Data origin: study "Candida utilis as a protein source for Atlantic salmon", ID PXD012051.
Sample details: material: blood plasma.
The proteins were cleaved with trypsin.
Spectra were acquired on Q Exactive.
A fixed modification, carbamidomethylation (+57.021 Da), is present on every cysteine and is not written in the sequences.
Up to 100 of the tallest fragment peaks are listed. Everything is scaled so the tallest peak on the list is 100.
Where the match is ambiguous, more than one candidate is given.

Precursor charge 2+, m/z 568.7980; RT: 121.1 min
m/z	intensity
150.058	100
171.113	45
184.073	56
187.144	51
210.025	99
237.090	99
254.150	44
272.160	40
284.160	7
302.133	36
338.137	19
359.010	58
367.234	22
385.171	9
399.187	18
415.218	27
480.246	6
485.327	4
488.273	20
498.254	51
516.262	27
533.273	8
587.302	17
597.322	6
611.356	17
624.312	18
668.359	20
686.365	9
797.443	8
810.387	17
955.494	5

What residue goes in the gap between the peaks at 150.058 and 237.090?
The match is serine (S): gap 87.032, residue mass 87.032.

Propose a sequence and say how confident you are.
AVTISDVITSM - 99%

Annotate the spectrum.
150.058 -> y1 | 237.090 -> y2 | 338.137 -> y3 | 171.113 -> b2 | 272.160 -> b3 | 587.302 -> b6 | 686.365 -> b7 | 254.150 -> b3-H2O | 367.234 -> b4-H2O | 668.359 -> b7-H2O | 302.133 -> int SDV | 415.218 -> int ISDV

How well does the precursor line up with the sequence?
Calculation gives m/z 568.7970, hence an error of +1.7 ppm.

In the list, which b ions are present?
b2, b3, b6 and b7.